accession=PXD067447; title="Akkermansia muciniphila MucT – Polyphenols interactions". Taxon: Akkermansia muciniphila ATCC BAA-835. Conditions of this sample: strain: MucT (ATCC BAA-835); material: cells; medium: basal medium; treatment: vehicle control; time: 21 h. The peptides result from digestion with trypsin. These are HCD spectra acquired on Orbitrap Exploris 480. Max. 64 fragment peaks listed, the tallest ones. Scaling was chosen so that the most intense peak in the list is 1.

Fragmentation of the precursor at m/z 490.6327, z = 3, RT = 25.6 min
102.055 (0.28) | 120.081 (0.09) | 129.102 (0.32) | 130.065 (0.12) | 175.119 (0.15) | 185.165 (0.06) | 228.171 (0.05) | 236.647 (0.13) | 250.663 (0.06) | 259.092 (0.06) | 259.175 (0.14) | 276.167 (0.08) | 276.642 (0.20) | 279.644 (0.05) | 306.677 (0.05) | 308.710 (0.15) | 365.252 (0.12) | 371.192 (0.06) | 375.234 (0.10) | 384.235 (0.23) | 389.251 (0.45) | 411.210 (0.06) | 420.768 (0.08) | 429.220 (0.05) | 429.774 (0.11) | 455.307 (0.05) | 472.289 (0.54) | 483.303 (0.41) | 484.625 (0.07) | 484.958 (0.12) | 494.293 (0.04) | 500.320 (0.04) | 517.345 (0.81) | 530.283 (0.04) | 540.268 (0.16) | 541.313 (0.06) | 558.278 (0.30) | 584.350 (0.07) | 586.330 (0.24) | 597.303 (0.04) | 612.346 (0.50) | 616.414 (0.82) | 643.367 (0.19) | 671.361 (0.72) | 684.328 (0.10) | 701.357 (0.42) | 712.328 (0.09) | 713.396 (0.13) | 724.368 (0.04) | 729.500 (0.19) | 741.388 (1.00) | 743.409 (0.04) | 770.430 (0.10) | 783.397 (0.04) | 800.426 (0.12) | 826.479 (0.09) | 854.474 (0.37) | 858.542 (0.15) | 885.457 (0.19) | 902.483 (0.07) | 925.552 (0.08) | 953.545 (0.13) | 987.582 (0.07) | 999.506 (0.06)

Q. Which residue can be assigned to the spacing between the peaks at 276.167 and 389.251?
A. Gap of 113.084 observed, consistent with residue mass 113.084 for leucine or isoleucine (L/I).

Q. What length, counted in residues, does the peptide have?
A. The peptide has 13 residues.

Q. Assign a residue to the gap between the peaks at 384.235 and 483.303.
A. A difference of 99.068 is observed; it matches valine (V), residue mass 99.068.

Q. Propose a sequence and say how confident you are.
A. {"RGVAVEEIVKLTR": "99%"}

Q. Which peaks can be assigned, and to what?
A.
175.12,y1
276.17,y2
389.25,y3
517.35,y4
259.18,y4^2+
616.41,y5
308.71,y5^2+
729.50,y6
365.25,y6^2+
858.54,y7
429.77,y7^2+
987.58,y8
494.29,y8^2+
384.24,b4
483.30,b5
612.35,b6
306.68,b6^2+
741.39,b7
854.47,b8
953.55,b9
500.32,y4-17
250.66,y4-17^2+
420.77,y7-18^2+
724.37,b7-17
455.31,a5
584.35,a6
713.40,a7
826.48,a8
484.63,p-18^3+
484.96,p-17^3+
228.17,int(VK)
259.09,int(EE)
102.06,E immonium
Probable second peptide in the scan: RQWSLVDNPSLR, 3+, precursor 490.93. Ions: y3 375.23, y4 472.29, b4 558.28, y5 586.33, b5 671.36, y6 701.36, b6 770.43, y7 800.43, b7 885.46, b8 999.51